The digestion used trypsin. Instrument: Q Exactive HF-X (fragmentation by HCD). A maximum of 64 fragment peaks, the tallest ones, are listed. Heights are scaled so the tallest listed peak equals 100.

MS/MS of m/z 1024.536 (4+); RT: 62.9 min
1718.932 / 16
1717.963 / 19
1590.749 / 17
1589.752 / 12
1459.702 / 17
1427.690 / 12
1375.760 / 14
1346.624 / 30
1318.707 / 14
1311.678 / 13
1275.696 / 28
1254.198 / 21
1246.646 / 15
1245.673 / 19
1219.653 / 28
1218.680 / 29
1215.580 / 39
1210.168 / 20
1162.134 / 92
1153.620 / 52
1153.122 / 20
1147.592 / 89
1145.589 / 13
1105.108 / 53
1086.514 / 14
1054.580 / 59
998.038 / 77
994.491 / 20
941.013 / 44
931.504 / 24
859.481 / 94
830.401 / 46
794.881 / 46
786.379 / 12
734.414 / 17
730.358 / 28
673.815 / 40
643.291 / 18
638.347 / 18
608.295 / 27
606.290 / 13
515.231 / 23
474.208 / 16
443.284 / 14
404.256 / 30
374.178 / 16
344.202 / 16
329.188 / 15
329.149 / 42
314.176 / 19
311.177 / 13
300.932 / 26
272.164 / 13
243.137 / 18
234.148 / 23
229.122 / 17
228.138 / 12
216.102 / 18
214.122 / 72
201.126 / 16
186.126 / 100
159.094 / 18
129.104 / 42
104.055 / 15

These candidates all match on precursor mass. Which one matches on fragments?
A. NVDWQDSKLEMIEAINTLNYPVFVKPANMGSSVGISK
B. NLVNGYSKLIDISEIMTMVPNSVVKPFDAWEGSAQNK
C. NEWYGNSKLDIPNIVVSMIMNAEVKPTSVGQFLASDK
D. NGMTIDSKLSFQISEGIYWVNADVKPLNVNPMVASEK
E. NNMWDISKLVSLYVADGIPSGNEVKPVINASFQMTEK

A

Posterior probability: 0.99
Peaks accounted for: Imm-M 104.06; y1-H2O+ 129.10; Imm-W 159.09; a2+ 186.13; internal IS 201.13; b2+ 214.12; internal NT 216.10; internal IN 228.14; y2+ 234.15; internal LE 243.14; internal INT-H2O 311.18; internal IEA 314.18; b3+ 329.15; internal INT 329.19; internal PVF 344.20; internal LEM 374.18; y4+ 404.26; b4+ 515.23; b10++ 608.30; y13++ 638.35; b5+ 643.29; b11++ 673.82; b12++ 730.36; y8+ 734.41; b13++ 794.88; b14++ 830.40; y17++ 859.48; y18++ 941.01; b17++ 994.49; y19++ 998.04; y20++ 1054.58; y21++ 1105.11; y12+ 1147.59; y22-H2O++ 1153.12; y22-NH3++ 1153.62; y22++ 1162.13; b10+ 1215.58; y23++ 1218.68; y24-NH3++ 1245.67; y24++ 1254.20; y13+ 1275.70; y25++ 1318.71; b11+ 1346.62; b12+ 1459.70; y17+ 1717.96